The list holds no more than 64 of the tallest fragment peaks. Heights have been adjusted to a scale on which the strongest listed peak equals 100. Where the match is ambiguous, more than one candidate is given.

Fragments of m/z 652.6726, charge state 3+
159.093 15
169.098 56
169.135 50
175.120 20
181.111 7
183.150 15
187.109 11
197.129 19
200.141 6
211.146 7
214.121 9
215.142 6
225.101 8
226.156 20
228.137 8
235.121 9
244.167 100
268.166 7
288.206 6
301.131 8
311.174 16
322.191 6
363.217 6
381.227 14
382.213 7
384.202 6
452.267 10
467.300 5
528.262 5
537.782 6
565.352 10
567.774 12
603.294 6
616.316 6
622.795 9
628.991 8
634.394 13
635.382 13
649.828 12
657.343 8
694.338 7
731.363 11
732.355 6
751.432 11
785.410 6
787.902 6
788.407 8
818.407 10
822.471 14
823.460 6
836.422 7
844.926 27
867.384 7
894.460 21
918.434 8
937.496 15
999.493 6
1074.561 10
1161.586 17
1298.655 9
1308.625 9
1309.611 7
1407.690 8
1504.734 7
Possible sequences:
1) APVNLYHSHDAWLAHPK - 0.99
Modified residues: none
Mass error: +8.0 ppm
Cleavages seen: 15 of 16
Precursor neutral mass: 1954.996 Da
Residues the ladder does not order: P16-K17
Peak identities:
159.093 15 Imm-W
169.098 56 b2
169.135 50 int. PV-28
175.120 20 ?
181.111 7 ?
183.150 15 ?
187.109 11 ?
197.129 19 int. PV
200.141 6 int. NL-28
211.146 7 ?
214.121 9 int. VN
215.142 6 ?
225.101 8 int. HS
226.156 20 y2-18
228.137 8 int. NL
235.121 9 int. HP
244.167 100 y2
268.166 7 b3
288.206 6 ?
301.131 8 int. YH
311.174 16 int. PVN
322.191 6 int. LAH
363.217 6 y3-18
381.227 14 y3
382.213 7 b4
384.202 6 ?
452.267 10 y4
467.300 5 ?
528.262 5 int. NLYH
537.782 6 y9^2
565.352 10 y5
567.774 12 b10^2
603.294 6 b11^2
616.316 6 ?
622.795 9 ?
628.991 8 y16^3
634.394 13 ?
635.382 13 ?
649.828 12 y11^2
657.343 8 ?
694.338 7 ?
731.363 11 y12^2
732.355 6 ?
751.432 11 y6
785.410 6 ?
787.902 6 y13^2
788.407 8 y13^2 M+1
818.407 10 ?
822.471 14 y7
823.460 6 ?
836.422 7 y14-17^2
844.926 27 y14^2
867.384 7 ?
894.460 21 y15^2
918.434 8 ?
937.496 15 y8
999.493 6 ?
1074.561 10 y9
1161.586 17 y10
1298.655 9 y11
1308.625 9 ?
1309.611 7 ?
1407.690 8 ?
1504.734 7 b13

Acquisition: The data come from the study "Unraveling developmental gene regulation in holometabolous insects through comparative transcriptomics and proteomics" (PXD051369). The sample was prepared from Bombyx mori. Sample details: material: whole animal; time: egg, freshly laid (white); stage: egg. Digestion was done with trypsin. Setup: Orbitrap Exploris 480, HCD.